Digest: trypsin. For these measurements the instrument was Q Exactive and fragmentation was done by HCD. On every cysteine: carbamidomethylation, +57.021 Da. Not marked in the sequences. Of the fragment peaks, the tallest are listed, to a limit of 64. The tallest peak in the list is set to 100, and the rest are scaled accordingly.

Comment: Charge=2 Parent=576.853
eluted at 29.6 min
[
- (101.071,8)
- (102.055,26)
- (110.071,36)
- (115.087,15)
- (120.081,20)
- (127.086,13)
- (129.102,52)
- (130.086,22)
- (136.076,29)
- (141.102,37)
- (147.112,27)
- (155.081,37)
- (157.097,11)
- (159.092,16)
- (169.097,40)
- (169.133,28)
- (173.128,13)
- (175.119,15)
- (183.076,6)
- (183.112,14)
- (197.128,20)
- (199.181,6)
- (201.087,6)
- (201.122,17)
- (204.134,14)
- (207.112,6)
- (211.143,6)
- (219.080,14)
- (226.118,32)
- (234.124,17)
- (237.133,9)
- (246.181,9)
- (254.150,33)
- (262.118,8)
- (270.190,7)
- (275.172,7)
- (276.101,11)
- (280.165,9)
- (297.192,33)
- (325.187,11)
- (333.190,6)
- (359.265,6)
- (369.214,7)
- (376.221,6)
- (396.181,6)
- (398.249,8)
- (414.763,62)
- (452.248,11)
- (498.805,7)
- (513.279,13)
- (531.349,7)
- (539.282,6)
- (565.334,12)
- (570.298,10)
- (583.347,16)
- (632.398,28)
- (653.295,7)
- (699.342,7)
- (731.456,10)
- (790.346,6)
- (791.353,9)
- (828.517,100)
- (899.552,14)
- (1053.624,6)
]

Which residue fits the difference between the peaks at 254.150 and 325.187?
The gap equals 71.037 and corresponds to alanine (A), which has a residue mass of 71.037.

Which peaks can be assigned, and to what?
y1 +K: 147.11
y2 +V: 246.18
y3 +L: 359.27
y5 +AT: 531.35
y6 +T: 632.40
y8 +PV: 828.52
y8^2: 414.76
y9 +A: 899.55
y10^2 +P: 498.81
y11 +G: 1053.62
b2 +VG: 157.10
b3 +P: 254.15
b4 +A: 325.19
y1-NH3: 130.09
a2: 129.10
a4: 297.19
internal-GPA: 226.12
internal-APVT: 369.21
internal-PVTATL: 583.35

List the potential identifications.
VGPAPVTATLVK 0.99

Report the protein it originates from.
Dipeptidyl peptidase 1 (LOC100196094, A0A1S3T2F5), residues 210 to 221.

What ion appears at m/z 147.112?
m/z: 147.112 | Ion: y1 | Description: the last residue (K), charge 1+

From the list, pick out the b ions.
b2, b3 and b4.

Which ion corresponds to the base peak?
Assignment for m/z 828.517: y8, i.e. the last 8 residues (PVTATLVK), charge 1+.